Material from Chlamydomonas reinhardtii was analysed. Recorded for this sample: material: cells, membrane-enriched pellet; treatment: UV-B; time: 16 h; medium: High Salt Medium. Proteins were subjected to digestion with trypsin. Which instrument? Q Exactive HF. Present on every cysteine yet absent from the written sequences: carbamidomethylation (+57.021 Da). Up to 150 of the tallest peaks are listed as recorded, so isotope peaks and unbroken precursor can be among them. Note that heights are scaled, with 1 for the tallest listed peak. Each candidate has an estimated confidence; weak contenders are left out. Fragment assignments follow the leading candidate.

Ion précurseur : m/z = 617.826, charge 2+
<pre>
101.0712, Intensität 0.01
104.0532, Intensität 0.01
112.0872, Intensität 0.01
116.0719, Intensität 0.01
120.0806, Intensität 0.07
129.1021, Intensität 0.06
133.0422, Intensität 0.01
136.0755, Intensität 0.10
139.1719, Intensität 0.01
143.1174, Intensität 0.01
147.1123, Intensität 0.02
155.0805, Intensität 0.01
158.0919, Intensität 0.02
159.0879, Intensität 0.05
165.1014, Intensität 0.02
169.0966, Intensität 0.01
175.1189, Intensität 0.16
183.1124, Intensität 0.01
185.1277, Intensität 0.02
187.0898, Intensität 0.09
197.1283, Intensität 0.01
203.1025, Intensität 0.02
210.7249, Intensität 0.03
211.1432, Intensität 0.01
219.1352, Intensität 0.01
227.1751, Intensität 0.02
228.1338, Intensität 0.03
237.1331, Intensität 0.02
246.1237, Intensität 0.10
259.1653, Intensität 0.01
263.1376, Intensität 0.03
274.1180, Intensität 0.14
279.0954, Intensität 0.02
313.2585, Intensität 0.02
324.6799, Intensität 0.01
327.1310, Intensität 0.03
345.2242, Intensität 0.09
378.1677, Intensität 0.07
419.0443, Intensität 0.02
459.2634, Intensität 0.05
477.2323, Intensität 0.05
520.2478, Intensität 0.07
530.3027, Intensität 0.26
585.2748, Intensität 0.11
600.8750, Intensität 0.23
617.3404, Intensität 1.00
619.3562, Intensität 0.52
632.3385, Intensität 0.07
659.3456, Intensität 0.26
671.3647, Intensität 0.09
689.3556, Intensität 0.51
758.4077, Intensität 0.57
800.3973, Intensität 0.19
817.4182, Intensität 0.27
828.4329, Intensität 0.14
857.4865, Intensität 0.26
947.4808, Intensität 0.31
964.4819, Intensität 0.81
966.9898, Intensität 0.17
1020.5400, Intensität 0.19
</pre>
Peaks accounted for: 175.1189: y1; 459.2634: y4; 530.3027: y5; 659.3456: y6; 758.4077: y7; 857.4865: y8; 1020.5400: y9; 378.1677: b3; 477.2323: b4; 158.0919: y1-NH3; 112.0872: imm R-NH3; 136.0755: imm Y
Best match: VDYVVEAIGNR
Probability correct: 0.99
Not ruled out: none close
Modified residues: none; Elemental formula: C54H87N15O18; Theoretical neutral mass: 1233.6354 Da; Intensity explained: 27%; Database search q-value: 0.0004; Protein match: Uncharacterized protein (CHLRE_11g477850v5, A0A2K3D8G2); Organism: Chlamydomonas reinhardtii; Precursor neutral mass: 1233.637 Da; Order not shown by the fragments: V1-D2, I8-N10